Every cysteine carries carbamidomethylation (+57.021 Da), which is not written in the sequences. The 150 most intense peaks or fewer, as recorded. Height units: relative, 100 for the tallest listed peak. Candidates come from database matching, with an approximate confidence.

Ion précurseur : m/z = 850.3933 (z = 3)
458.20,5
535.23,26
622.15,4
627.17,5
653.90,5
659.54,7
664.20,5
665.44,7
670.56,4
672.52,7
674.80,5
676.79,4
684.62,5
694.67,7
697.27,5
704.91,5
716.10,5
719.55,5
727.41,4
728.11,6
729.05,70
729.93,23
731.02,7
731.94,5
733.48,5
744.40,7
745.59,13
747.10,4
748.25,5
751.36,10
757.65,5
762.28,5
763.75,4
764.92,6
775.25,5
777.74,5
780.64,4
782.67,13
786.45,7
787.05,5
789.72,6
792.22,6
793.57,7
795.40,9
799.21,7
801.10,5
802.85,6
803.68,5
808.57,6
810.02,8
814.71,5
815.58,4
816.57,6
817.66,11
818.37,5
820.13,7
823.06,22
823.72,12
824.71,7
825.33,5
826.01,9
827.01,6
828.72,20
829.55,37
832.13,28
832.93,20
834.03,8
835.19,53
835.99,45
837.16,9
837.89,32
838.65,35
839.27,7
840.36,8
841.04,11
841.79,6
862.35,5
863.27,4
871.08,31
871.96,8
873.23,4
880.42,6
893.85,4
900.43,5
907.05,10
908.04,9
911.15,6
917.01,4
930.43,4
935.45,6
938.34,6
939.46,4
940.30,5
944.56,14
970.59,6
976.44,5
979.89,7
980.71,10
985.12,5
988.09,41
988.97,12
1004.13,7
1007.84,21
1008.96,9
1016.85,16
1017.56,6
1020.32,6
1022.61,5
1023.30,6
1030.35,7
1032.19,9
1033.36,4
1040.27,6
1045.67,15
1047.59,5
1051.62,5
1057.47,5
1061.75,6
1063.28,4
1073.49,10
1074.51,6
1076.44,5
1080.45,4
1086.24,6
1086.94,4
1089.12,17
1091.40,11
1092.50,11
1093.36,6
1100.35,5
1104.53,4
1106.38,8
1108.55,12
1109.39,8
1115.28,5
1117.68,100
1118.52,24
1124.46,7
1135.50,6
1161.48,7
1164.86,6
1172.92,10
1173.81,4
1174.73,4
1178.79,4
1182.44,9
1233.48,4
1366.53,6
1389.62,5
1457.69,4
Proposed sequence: WEGSDSM[+15.9949]APAIATGSHTDAIPFSGK
Confidence: secure
Molecular formula: C110H165N29O39S
Intensity explained: 26%
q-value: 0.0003
Marked peaks:
535.23: y(5)
745.59: y(23)³⁺
751.36: y(15)²⁺
835.19: y(17)²⁺
871.08: y(18)²⁺
880.42: b(8)
907.05: b(18)-H2O²⁺
944.56: y(19)²⁺
988.09: y(20)²⁺
1007.84: b(20)²⁺
1045.67: y(21)²⁺
1089.12: y(22)²⁺
1108.55: y(23)-H2O²⁺
1117.68: y(23)²⁺
1161.48: b(11)
1182.44: y(24)²⁺

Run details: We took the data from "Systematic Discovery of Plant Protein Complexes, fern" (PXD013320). The sample is from Ceratopteris richardii. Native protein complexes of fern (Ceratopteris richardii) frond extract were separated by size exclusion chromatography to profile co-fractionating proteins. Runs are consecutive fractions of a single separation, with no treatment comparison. The sample: run type: fraction series; material: frond extract; extract: native extract, size exclusion chromatography. Digestion enzyme: trypsin. Tandem mass spectra were obtained on Orbitrap Fusion. Fragment tolerance: 0.5 m/z.